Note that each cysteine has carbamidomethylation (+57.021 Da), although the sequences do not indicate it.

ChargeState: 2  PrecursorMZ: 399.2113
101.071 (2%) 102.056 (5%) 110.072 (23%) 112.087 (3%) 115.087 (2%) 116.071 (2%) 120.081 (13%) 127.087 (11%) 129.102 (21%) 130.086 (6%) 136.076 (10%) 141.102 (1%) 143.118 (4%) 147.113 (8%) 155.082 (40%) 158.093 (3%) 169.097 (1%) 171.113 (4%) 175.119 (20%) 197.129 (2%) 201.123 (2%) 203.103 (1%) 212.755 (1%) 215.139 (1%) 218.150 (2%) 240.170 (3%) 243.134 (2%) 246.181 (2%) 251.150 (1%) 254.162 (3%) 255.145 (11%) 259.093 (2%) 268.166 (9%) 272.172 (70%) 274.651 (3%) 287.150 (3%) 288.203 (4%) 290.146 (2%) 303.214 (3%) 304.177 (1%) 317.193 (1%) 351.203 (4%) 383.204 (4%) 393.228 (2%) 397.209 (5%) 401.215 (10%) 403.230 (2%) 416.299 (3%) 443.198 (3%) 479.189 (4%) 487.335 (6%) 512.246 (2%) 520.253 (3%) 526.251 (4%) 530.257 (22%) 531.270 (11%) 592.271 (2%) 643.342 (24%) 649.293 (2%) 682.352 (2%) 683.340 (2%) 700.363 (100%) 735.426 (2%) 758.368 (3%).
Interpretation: PGLEEPR - 0.90
Precursor error: +0.2 ppm
Matched intensity: 69%
Backbone bonds with an ion: 6 of 6
Precursor neutral mass: 796.408 Da
Fragment matches: 102.06 [imm. E]; 112.09 [imm. R-NH3]; 127.09 [a2]; 143.12 [internal GL-CO]; 155.08 [b2]; 158.09 [y1-NH3]; 171.11 [internal GL]; 175.12 [y1]; 215.14 [internal LE-CO]; 240.17 [a3]; 243.13 [internal LE]; 254.16 [y2-H2O]; 255.15 [y2-NH3]; 259.09 [internal EE]; 268.17 [b3]; 272.17 [y2]; 383.20 [y3-H2O]; 397.21 [b4]; 401.22 [y3]; 512.25 [y4-H2O]; 526.25 [b5]; 530.26 [y4]; 643.34 [y5]; 682.35 [y6-H2O]; 683.34 [y6-NH3]; 700.36 [y6]

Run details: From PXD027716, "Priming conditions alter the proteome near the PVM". The sample is from Mus musculus. Experimental condition: strain: T. gondii ME49 expressing GFP and luciferase; material: bone marrow-derived dendritic cells; treatment: Toxoplasma gondii infection; time: 2 h post-infection. Proteins were proteolysed with trypsin. The measurements used Q Exactive HF as the mass spectrometer and HCD for fragmentation.